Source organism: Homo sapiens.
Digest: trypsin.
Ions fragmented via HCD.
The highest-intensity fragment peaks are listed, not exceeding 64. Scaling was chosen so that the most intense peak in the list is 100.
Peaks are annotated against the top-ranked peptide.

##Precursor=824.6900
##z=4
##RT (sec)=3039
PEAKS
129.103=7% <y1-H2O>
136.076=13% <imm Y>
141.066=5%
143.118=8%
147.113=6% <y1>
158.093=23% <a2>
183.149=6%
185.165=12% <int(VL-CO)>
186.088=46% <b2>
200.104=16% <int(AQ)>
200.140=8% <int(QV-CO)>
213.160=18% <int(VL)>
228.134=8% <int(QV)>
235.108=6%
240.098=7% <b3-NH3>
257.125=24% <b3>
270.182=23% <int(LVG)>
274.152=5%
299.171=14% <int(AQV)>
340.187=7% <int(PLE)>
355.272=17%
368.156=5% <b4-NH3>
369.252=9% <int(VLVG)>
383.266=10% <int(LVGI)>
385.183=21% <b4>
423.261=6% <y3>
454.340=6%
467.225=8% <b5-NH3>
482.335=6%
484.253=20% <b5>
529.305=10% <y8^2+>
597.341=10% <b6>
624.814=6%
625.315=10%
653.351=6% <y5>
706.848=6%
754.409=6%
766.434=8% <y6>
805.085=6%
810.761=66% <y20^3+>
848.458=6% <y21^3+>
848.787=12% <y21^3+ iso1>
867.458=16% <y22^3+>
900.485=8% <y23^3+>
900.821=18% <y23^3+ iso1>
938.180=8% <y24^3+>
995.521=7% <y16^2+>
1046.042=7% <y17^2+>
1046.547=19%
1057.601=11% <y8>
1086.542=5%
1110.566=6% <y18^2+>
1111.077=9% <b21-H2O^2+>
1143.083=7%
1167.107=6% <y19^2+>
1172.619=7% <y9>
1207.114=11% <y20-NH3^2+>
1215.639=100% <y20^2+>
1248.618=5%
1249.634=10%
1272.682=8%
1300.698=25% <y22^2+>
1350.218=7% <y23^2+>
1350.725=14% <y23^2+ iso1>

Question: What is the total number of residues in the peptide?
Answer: The peptide has 29 residues.

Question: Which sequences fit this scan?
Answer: NAAQVLVGIPLETGQKQYNVDYKLETYLK
ID confidence: 0.99